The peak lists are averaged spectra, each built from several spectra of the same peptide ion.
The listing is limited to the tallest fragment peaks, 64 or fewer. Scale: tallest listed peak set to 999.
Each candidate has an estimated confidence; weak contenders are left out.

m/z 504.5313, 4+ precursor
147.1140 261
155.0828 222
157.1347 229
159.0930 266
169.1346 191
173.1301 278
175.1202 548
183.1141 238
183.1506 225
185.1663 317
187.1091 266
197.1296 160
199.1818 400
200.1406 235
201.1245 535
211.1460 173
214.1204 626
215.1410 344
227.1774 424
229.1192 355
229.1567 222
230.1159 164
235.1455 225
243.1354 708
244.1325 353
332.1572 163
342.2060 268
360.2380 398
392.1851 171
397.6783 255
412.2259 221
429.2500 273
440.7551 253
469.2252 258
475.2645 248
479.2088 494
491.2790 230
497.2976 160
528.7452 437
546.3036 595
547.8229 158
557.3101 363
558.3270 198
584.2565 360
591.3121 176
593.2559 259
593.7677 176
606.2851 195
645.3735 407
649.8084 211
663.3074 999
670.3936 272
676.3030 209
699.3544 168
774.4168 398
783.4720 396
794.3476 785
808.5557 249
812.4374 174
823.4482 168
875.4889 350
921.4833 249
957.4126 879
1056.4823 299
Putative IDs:
1. TPGRTQLINLFEVADGKR	0.99
Modifications: none | Calculated mass: 2014.0960 Da | Bond coverage: 9 of 17 | Protein match: Probable GTP-binding protein EngB (engB, P0A6P7) | Residues: 58-75 | Species: Escherichia coli | Stretches of unproven order: T1-G3, R4-N9, G16-K17
Interpreted peaks:
147.1140 261 none
155.0828 222 none
157.1347 229 none
159.0930 266 y4 3+
169.1346 191 none
173.1301 278 none
175.1202 548 y1
183.1141 238 none
183.1506 225 none
185.1663 317 none
187.1091 266 none
197.1296 160 none
199.1818 400 none
200.1406 235 none
201.1245 535 none
211.1460 173 none
214.1204 626 none
215.1410 344 none
227.1774 424 none
229.1192 355 none
229.1567 222 none
230.1159 164 none
235.1455 225 none
243.1354 708 none
244.1325 353 none
332.1572 163 none
342.2060 268 none
360.2380 398 y3
392.1851 171 none
397.6783 255 none
412.2259 221 none
429.2500 273 none
440.7551 253 y15 4+
469.2252 258 none
475.2645 248 y4
479.2088 494 none
491.2790 230 b9 2+
497.2976 160 none
528.7452 437 none
546.3036 595 y5
547.8229 158 b10 2+
557.3101 363 none
558.3270 198 none
584.2565 360 none
591.3121 176 none
593.2559 259 none
593.7677 176 none
606.2851 195 none
645.3735 407 y6
649.8084 211 none
663.3074 999 none
670.3936 272 none
676.3030 209 none
699.3544 168 none
774.4168 398 y7
783.4720 396 none
794.3476 785 none
808.5557 249 none
812.4374 174 none
823.4482 168 none
875.4889 350 none
921.4833 249 y8
957.4126 879 none
1056.4823 299 none

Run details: The sample derives from Escherichia coli. Precursor fragmentation: HCD.